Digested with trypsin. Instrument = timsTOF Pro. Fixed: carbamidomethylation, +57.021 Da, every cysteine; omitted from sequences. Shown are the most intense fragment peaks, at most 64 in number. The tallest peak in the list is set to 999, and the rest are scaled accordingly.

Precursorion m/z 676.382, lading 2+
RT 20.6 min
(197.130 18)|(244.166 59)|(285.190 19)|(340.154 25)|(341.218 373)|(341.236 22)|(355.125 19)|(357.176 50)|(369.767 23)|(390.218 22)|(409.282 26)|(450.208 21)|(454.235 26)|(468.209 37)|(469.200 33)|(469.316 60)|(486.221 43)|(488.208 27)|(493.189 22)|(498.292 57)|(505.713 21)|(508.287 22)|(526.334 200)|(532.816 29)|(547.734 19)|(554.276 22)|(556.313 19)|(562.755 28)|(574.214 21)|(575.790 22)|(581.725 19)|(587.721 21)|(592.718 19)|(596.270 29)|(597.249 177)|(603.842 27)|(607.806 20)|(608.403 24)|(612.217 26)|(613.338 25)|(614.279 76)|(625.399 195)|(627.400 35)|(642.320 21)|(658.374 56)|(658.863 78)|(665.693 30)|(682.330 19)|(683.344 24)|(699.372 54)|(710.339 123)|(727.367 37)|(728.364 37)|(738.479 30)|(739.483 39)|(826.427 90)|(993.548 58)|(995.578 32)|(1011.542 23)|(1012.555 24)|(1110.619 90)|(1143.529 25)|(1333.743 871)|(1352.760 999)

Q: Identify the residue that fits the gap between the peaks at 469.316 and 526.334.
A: The gap equals 57.018 and corresponds to glycine (G), which has a residue mass of 57.021.

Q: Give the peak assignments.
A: y2 (244.17) | y3 (341.22) | y4 (469.32) | y5 (526.33) | y6 (625.40) | y7 (738.48) | y9 (995.58) | y9++ (498.29) | y10 (1110.62) | b3 (357.18) | b5 (614.28) | b6 (727.37) | b7 (826.43) | b9 (1011.54) | y11-NH3++ (603.84) | b3-NH3 (340.15) | b4-NH3 (468.21) | b5-H2O (596.27) | b5-NH3 (597.25) | b6-NH3 (710.34) | b9-H2O (993.55) | VGK internal (285.19) | IDQE internal (486.22)

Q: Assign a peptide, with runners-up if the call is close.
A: QIDQEIVGKPPK
Conf.: 0.98

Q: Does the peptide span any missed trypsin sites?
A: None present.

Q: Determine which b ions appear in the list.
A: b3, b5, b6, b7 and b9.

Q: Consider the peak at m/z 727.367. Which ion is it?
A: m/z: 727.367 | Ion: b6 | Description: the first 6 residues (QIDQEI), charge 1+